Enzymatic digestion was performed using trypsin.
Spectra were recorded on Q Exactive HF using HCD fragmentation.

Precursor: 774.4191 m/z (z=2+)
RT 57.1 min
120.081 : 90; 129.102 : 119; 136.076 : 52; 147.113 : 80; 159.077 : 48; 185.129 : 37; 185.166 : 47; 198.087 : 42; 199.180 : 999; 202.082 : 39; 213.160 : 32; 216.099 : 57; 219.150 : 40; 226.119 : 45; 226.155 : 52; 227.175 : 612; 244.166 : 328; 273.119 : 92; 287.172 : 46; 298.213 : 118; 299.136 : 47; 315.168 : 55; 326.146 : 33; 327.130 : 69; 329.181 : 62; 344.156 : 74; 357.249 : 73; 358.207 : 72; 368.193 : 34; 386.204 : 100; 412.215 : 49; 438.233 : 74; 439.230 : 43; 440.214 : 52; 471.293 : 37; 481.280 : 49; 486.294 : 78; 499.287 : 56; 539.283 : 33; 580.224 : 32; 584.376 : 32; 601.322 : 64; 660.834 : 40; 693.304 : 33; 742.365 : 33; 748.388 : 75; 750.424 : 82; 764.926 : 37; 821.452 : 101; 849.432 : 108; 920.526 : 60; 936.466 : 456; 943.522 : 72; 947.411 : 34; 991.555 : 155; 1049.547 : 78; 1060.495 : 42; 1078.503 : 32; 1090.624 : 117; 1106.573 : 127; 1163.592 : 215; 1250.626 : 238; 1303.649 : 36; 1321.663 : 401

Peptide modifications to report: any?
No, nothing to report.

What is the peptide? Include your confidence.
{"LIASGGISTFDELPK": 0.99}

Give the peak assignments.
147.113 y1; 244.166 y2; 357.249 y3; 486.294 y4; 601.322 y5; 748.388 y6; 849.432 y7; 936.466 y8; 1049.547 y9; 1106.573 y10; 1163.592 y11; 1250.626 y12; 1321.663 y13; 227.175 b2; 298.213 b3; 499.287 b6; 129.102 y1-H2O; 226.155 y2-H2O; 1303.649 y13-H2O; 481.280 b6-H2O; 199.180 a2; 471.293 a6; 159.077 internal-AS; 185.129 internal-IA; 198.087 internal-ASG-H2O; 202.082 internal-SGG; 216.099 internal-ASG; 273.119 internal-ASGG; 315.168 internal-SGGI; 329.181 internal-IASG; 120.081 Imm-F

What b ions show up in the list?
b2, b3 and b6.

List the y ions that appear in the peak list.
y1, y2, y3, y4, y5, y6, y7, y8, y9, y10, y11, y12 and y13.